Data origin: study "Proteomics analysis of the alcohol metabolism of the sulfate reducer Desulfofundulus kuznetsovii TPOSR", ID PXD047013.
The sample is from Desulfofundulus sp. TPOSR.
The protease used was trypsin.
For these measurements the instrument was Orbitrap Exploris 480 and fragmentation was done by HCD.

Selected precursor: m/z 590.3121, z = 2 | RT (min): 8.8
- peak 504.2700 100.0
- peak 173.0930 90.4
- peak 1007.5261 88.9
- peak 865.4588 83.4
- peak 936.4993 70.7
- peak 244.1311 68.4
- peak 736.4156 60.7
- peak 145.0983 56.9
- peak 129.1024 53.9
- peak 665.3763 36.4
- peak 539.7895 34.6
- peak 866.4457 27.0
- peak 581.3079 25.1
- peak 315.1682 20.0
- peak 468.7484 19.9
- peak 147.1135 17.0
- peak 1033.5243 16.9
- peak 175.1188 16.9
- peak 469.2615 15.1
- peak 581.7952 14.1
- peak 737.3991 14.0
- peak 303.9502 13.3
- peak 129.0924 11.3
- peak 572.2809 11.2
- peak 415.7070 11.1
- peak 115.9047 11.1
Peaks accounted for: 504.2700 y(10)^2+, 173.0930 b(2), 1007.5261 y(10), 865.4588 y(8), 936.4993 y(9), 244.1311 b(3), 736.4156 y(7), 145.0983 a(2), 129.1024 y(1)-H2O, 665.3763 y(6), 539.7895 y(11)^2+, 581.3079 precursor-H2O^2+, 315.1682 b(4), 468.7484 y(9)^2+, 147.1135 y(1), 581.7952 precursor-NH3^2+
Sequences that fit: {"TAAAEAARAGYK": "99%"}
Mods: none; Chemical formula: C50H82N16O17; Bond coverage: 7 of 11; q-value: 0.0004; Protein: Hydrogenase iron-sulfur subunit (GFC01_09860, A0A6N7IR94); Measured neutral mass: 1178.610 Da; Specificity: one end was not made by the enzyme